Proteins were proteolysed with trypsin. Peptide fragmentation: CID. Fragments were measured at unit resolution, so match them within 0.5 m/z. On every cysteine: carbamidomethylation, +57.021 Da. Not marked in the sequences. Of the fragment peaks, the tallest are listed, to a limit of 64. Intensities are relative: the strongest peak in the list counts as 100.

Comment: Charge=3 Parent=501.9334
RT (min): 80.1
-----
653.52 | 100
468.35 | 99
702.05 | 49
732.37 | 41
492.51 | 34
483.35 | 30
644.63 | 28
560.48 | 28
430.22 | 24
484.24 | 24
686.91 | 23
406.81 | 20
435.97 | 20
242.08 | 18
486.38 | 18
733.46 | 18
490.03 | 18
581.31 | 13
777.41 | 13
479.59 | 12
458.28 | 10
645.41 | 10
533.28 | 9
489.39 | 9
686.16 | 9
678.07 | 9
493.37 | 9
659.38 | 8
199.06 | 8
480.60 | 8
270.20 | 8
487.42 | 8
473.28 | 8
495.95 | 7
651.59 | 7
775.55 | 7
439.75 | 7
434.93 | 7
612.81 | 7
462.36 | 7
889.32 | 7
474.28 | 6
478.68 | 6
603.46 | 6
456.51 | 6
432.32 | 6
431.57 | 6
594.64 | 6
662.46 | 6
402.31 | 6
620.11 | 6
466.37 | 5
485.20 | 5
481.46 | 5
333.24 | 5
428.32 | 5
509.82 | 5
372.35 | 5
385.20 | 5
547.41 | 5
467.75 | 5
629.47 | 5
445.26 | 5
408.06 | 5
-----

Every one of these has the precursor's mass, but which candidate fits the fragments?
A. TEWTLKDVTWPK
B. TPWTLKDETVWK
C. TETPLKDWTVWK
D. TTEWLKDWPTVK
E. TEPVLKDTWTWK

B fits best. The matched b and y ions number 4 for A, 12 for B, 6 for C, 4 for D and 3 for E.

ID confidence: very high
Interpreted peaks: 653.52 = y10++, 468.35 = y11+++ or b4-H2O, 702.05 = y11++, 560.48 = y9++, 486.38 = b8++ or b4, 581.31 = b5-H2O, 777.41 = y6, 458.28 = a4, 533.28 = y4, 199.06 = b2, 432.32 = y3, 662.46 = y5, 333.24 = y2, 509.82 = y8++, 385.20 = b3